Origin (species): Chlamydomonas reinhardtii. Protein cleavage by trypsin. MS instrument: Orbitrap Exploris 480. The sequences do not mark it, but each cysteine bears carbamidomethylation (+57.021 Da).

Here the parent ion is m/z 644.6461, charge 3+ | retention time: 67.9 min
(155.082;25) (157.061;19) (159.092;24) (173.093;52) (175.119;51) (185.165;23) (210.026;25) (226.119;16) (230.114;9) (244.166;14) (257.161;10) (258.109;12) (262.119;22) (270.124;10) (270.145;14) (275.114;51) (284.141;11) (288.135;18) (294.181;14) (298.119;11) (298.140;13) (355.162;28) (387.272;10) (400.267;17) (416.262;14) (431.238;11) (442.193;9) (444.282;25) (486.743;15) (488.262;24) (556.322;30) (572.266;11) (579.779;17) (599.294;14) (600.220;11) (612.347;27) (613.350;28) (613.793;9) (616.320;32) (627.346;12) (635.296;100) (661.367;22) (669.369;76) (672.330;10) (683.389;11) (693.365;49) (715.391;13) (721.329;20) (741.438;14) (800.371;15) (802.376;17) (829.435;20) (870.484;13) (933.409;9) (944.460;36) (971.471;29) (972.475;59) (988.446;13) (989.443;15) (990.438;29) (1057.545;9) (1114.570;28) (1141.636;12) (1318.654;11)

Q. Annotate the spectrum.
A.
155.08	b2-H2O
173.09	b2
226.12	AGP internal
230.11	b3
262.12	GFG internal
270.15	PAT internal
294.18	y2
431.24	y3
442.19	PATDG internal
488.26	y4
599.29	y5-NH3
616.32	y5
715.39	y6
829.44	y7
944.46	y8
1057.55	y9
1114.57	y10
1318.65	y12

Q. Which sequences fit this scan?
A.
#1 TAGPATDGFGLDNVQGHFK (prob. 99%)
Probable second peptide in the scan: TAFNLPM[Oxidation]ASLEGKPGVAGR (3+, m/z 644.67): y1 175.12, y6 556.32, y8 741.44, y9 870.48, y12 1141.64